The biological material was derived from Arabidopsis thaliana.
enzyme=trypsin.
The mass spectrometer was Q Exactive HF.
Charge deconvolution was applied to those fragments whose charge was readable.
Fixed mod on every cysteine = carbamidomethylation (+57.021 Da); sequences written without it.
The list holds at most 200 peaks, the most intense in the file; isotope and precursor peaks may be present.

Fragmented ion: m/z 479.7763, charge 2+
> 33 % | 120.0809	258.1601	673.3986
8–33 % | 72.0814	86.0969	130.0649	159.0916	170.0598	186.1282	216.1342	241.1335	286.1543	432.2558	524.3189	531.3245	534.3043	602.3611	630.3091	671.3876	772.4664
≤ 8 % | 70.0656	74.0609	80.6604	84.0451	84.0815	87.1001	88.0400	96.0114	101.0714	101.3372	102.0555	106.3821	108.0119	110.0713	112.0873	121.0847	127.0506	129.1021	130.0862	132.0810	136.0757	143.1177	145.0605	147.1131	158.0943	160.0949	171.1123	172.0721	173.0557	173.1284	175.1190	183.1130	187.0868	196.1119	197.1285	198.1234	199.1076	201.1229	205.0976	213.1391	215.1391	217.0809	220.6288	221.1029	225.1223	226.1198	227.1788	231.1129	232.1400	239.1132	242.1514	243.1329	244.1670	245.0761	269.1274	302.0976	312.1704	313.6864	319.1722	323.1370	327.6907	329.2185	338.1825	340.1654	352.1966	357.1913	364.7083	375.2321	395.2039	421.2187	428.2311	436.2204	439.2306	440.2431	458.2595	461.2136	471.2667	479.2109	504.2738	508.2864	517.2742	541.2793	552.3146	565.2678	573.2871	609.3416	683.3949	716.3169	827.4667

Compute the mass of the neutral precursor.
Take the m/z, subtract 1.00728, multiply what remains by 2, and you get 957.538 Da.

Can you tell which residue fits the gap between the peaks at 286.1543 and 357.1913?
They sit 71.0370 apart, and that matches alanine (A) (residue mass 71.0371).

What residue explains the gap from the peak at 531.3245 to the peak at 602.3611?
The gap amounts to 71.0366; the matching residue is alanine (A) at residue mass 71.0371.

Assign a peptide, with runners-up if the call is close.
WVAAVLSGR
Chance of being right: 99%
Alternatives: none found

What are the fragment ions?
- 72.0814: Imm-V
- 86.0969: Imm-L/I
- 87.1001: Imm-L/I iso1
- 112.0873: Imm-R-NH3
- 127.0506: internal SG-H2O
- 143.1177: internal VA-CO
- 145.0605: internal SG
- 158.0943: y1-NH3+
- 159.0916: Imm-W
- 160.0949: Imm-W iso1
- 171.1123: internal VA
- 173.1284: internal LS-CO
- 175.1190: y1+
- 183.1130: internal LS-H2O
- 201.1229: internal LS
- 232.1400: y2+
- 242.1514: internal VAA
- 258.1601: a2+
- 286.1543: b2+
- 319.1722: y3+
- 357.1913: b3+
- 428.2311: b4+
- 432.2558: y4+
- 471.2667: precursor-NH3++
- 531.3245: y5+
- 602.3611: y6+
- 673.3986: y7+
- 772.4664: y8+

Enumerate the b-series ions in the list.
b2, b3 and b4.

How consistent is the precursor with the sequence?
The expected m/z is 479.7771, making the error -1.6 ppm.